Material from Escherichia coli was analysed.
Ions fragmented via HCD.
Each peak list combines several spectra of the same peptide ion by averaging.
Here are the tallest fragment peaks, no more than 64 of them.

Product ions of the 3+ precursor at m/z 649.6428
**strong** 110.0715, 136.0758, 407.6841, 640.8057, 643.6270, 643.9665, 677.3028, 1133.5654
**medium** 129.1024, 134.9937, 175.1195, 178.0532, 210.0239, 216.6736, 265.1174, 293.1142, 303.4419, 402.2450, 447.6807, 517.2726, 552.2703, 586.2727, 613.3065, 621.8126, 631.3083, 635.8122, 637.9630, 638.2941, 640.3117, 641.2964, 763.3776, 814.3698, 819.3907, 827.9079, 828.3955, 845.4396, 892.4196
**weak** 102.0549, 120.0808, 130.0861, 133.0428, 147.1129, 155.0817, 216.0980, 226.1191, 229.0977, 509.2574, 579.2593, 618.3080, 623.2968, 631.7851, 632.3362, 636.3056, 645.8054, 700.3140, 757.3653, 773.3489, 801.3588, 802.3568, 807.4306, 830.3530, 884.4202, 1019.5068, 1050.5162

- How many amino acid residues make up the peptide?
  16 residues long.

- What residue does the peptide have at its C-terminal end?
  R, that is, arginine.

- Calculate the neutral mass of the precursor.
  1945.907 Da, which is the difference m/z − 1.00728 multiplied by 3.

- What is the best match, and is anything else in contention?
  YEELRVTAGNHC(cam)DNLR (high)

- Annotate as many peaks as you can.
  m/z 175.1195: y1
m/z 402.2450: y3
m/z 517.2726: y4
m/z 677.3028: y5
m/z 814.3698: y6
m/z 407.6841: y6++
m/z 579.2593: y10++
m/z 763.3776: y13++
m/z 509.2574: y13+++
m/z 827.9079: y14++
m/z 552.2703: y14+++
m/z 892.4196: y15++
m/z 293.1142: b2
m/z 1019.5068: b9
m/z 1133.5654: b10
m/z 635.8122: b11++
m/z 773.3489: b13++
m/z 830.3530: b14++
m/z 819.3907: y14-NH3++
m/z 265.1174: a2
m/z 643.6270: prec-H2O+++
m/z 643.9665: prec-NH3+++
m/z 102.0549: imm. E
m/z 110.0715: imm. H
m/z 133.0428: imm. C(cam)
m/z 136.0758: imm. Y
m/z 636.3056: b11++ iso1
m/z 828.3955: y14++ iso1